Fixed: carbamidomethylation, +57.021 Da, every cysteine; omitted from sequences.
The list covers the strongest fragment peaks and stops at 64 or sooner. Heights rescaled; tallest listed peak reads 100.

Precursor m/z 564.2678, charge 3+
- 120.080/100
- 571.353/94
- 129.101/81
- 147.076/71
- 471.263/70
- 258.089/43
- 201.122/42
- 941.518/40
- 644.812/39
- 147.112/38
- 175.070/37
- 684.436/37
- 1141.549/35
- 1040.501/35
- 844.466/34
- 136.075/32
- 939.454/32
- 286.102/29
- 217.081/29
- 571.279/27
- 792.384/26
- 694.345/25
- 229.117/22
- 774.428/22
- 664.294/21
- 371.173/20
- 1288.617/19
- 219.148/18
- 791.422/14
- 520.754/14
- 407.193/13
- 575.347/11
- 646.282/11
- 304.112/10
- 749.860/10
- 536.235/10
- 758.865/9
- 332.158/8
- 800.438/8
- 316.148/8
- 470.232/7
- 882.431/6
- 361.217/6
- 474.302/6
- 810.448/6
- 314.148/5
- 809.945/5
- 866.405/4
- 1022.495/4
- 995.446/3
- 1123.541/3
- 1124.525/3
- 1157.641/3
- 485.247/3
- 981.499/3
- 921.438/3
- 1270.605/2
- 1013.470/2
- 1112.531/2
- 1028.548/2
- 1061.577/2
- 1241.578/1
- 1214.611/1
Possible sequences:
1. SSEVFTTFKQEMEK, probability 99%
PTMs: none
Elemental formula: C74H115N17O26S
Mass error: -6.2 ppm
Share of listed intensity explained: 61%
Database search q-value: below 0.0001
Taxon: Homo sapiens
Measured neutral mass: 1689.782 Da
Annotated peaks:
120.080	imm(F)
129.101	y1-H2O+
147.076	a2+
147.112	y1+
175.070	b2+
201.122	EV-CO internal
217.081	SE internal
229.117	EV internal
286.102	b3-H2O+
304.112	b3+
316.148	SEV internal
407.193	y3+
470.232	y7++
520.754	y8++
536.235	y4+
571.279	y9++
644.812	y10++
646.282	y5-H2O+
664.294	y5+
694.345	y11++
749.860	y12-H2O++
758.865	y12++
792.384	y6+
921.438	y7-H2O+
939.454	y7+
1022.495	y8-H2O+
1040.501	y8+
1123.541	y9-H2O+
1124.525	y9-NH3+
1141.549	y9+
1270.605	y10-H2O+
1288.617	y10+

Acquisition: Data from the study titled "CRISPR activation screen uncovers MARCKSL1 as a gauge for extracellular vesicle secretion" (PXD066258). Sample origin: Homo sapiens. The digest was prepared with trypsin. The peptide ions were fragmented by HCD.